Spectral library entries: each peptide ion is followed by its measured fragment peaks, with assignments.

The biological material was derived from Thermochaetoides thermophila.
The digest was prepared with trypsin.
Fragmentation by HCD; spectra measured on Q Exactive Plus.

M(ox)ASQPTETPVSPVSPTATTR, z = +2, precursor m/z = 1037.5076
(155.081,9)[b2-64] (169.133,5) (171.076,3) (173.465,42) (173.475,7) (175.119,11)[y1] (181.096,5)[internal PT-18] (185.092,4)[internal SP]
(191.085,20)[a2] (199.107,9)[internal PT] (216.097,7)[internal SQ] (219.080,41)[b2] (226.118,3)[internal QP] (230.113,5) (230.170,12) (231.097,4)[internal TE]
(240.097,4) (256.129,4) (268.127,4) (269.123,3) (284.160,4)[internal PVS] (288.101,8)[b3-18] (289.161,3) (297.119,5)
(305.128,4) (306.111,10)[b3] (310.139,9)[internal PTE-18] (315.130,5) (323.138,5) (327.165,4)[internal QPT] (328.150,6)[internal PTE] (352.161,4)
(370.172,3)[b4-64] (376.275,5) (392.223,4) (411.187,6) (416.160,9)[b4-18] (429.199,11)[internal PTET] (434.170,6)[b4] (473.291,3)
(574.377,5) (646.353,12)[y6] (686.028,3) (716.359,3)[y7-17] (733.385,11)[y7] (876.451,4)[y17-17^2] (929.505,33)[y9] (999.526,4)
(1016.540,26)[y10] (1047.545,14) (1115.599,5)[y11] (1168.624,3) (1195.638,7)[y12-17] (1212.658,100)[y12] (1243.662,9) (1244.664,13)
(1269.680,7) (1313.709,20)[y13] (1442.746,6)[y14] (1543.801,5)[y15] (1596.809,3) (1622.839,4)[y16-18] (1640.852,29)[y16] (1933.091,7)
How sure: 0.99